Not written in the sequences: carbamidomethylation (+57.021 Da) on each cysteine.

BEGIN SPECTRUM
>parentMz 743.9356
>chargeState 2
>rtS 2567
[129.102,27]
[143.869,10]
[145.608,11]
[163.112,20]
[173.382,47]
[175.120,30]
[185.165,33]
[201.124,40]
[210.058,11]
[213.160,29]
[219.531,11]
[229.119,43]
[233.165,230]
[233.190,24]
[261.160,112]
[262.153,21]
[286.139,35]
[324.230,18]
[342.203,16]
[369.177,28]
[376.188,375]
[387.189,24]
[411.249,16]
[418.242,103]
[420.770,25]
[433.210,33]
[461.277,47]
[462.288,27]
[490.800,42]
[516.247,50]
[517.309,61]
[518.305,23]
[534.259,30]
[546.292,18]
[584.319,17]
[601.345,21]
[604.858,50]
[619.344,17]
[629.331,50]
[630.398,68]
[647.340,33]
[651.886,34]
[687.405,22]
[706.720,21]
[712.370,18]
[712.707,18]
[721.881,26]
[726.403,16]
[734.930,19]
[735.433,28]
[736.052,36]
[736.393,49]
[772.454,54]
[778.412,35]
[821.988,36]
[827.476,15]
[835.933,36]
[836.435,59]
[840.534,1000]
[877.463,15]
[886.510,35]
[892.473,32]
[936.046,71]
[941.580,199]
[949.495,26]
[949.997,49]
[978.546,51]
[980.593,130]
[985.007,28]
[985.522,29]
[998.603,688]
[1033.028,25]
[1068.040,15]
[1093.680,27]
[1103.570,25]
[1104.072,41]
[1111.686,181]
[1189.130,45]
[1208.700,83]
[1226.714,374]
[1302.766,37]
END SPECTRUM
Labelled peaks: y1 at 175.12 | int(LV-CO) at 185.17 | int(LD-CO) at 201.12 | int(LV) at 213.16 | int(LD) at 229.12 | a2 at 233.17 | b2 at 261.16 | y2 at 262.15 | int(DLG) at 286.14 | int(PIL) at 324.23 | int(LDL) at 342.20 | b3 at 376.19 | int(DLGT) at 387.19 | y4 at 418.24 | y8++ at 420.77 | y9-H2O++ at 462.29 | y10-H2O++ at 490.80 | y5 at 517.31 | b5 at 546.29 | y12-H2O++ at 604.86 | a6 at 619.34 | b6-H2O at 629.33 | y6 at 630.40 | b6 at 647.34 | precursor-H2O++ at 734.93 | precursor-H2O++ isotope at 735.43 | y8 at 840.53 | y9 at 941.58 | y10-H2O at 980.59 | y10 at 998.60 | y11-H2O at 1093.68 | y11 at 1111.69 | y12-H2O at 1208.70 | y12 at 1226.71
Top hit: FLDLGTPILVGVSR - 99%
Molecular formula: C69H115N17O19 | Cleavages seen: 10 of 13 | From protein: Dihydropteroate synthase (folP1, A0A0D8FXI3) | Location: 197-210 | Species: Ferrimicrobium acidiphilum | Measured neutral mass: 1485.857 Da

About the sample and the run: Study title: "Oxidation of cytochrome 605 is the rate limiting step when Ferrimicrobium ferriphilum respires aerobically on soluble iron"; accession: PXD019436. The sample originates from Ferrimicrobium acidiphilum DSM 19497. Experimental condition: strain: DSM 19497; material: cells. Proteins were cut into peptides with trypsin. MS/MS on Orbitrap Fusion, fragmentation by HCD.